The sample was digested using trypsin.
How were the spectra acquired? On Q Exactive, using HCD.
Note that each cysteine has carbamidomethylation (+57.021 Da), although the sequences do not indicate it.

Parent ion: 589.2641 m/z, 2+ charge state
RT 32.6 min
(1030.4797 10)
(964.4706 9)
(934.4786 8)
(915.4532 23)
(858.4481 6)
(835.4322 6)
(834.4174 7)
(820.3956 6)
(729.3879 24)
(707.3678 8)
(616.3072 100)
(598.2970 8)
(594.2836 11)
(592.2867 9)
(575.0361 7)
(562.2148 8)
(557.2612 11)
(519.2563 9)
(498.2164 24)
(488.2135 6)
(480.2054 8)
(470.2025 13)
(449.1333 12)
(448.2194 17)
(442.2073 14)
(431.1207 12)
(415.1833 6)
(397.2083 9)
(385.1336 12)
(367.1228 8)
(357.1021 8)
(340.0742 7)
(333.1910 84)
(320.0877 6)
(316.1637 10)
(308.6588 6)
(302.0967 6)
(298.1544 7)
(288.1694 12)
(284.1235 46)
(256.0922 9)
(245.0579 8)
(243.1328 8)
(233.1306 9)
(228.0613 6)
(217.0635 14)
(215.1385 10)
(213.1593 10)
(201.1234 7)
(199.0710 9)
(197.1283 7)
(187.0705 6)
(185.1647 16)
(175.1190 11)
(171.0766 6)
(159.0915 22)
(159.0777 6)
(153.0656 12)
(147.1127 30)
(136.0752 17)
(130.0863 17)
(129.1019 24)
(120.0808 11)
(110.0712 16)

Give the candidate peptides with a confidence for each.
M(+15.99)N(+0.98)GELPADWK (confident)

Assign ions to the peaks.
616.3072 (y5), 333.1910 (y2), 284.1235 (int. PAD), 147.1127 (y1), 729.3879 (y6), 498.2164 (b5-CH4SO), 129.1019 (y1-H2O), 915.4532 (y8), 159.0915 (immonium W), 448.2194 (y3), 130.0863 (y1-NH3), 470.2025 (int. PADW), 385.1336 (b4-CH4SO), 449.1333 (b4), 431.1207 (b4-H2O), 557.2612 (p-CH4SO^2), 1030.4797 (y9), 215.1385 (int. EL-CO), 316.1637 (y2-NH3), 519.2563 (y4), 199.0710 (b2-CH4SO), 256.0922 (b3-CH4SO), 397.2083 (int. GELP), 245.0579 (b2-H2O), 243.1328 (int. EL), 562.2148 (b5), 598.2970 (y5-H2O), 320.0877 (b3), 415.1833 (int. N(+0.98)GEL), 302.0967 (int. N(+0.98)GE), 159.0777 (int. GE-CO), 187.0705 (int. GE), 308.6588 (y5^2)

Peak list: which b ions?
b3, b4 and b5.

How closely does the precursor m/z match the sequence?
The theoretical m/z is 589.2633, which gives an error of +1.3 ppm.

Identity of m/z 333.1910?
m/z 333.1910 is labelled y2, which refers to the last 2 residues (WK), charge 1+.

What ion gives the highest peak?
Ion y5 is the peak at m/z 616.3072: the last 5 residues (PADWK), charge 1+.